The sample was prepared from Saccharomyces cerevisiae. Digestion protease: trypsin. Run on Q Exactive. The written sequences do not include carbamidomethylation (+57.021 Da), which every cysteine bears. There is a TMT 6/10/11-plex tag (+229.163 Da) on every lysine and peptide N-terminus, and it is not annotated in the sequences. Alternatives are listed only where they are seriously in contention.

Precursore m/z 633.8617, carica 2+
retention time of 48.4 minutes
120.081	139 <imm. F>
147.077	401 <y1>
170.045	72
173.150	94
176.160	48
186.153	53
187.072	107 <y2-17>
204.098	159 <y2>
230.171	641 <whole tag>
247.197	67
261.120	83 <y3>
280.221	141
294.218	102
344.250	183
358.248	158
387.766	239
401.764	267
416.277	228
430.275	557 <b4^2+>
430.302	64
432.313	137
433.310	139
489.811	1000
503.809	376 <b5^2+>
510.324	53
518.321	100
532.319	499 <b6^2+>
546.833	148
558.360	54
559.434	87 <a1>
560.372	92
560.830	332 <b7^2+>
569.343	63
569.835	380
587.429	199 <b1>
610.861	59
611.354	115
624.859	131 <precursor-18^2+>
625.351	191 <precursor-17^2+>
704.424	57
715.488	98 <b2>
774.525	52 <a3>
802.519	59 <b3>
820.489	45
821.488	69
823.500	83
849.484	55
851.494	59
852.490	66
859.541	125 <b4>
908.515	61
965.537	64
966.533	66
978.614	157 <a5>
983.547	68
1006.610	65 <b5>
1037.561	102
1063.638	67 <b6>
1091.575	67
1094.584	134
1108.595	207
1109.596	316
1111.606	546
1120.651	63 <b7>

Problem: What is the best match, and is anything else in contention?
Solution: KQSGFGGQ (confidence 99%)

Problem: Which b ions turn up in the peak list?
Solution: b1, b2, b3, b4, b5, b6 and b7.